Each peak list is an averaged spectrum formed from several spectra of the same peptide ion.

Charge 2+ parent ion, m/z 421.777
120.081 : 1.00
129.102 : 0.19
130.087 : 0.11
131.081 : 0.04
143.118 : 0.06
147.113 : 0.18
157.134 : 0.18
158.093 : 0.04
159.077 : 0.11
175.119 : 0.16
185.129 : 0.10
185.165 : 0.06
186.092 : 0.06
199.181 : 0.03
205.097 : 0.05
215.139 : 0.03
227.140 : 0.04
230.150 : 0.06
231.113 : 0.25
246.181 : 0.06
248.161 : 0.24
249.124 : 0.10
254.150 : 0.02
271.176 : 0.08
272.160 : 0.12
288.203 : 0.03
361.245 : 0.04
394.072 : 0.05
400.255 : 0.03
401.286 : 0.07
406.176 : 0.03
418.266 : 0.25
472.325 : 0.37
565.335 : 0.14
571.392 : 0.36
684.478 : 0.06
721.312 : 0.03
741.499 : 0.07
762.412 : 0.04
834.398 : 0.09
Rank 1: TGLVAILR
Conf.: 0.99
Chemical formula: C38H71N11O10
Theoretical neutral mass: 841.5385 Da
Share of listed intensity explained: 31%
Cleavages seen: 7 of 7
Peak identities: 472.325 [y4]; 571.392 [y5]; 175.119 [y1]; 272.160 [b3]; 159.077 [b2]; 271.176 [y2-NH3]; 741.499 [y7]; 401.286 [y3]; 684.478 [y6]; 131.081 [a2]; 158.093 [y1-NH3]; 288.203 [y2]; 254.150 [b3-H2O]

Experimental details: In terms of species, the sample is from Escherichia coli. The peptide ions were fragmented by HCD.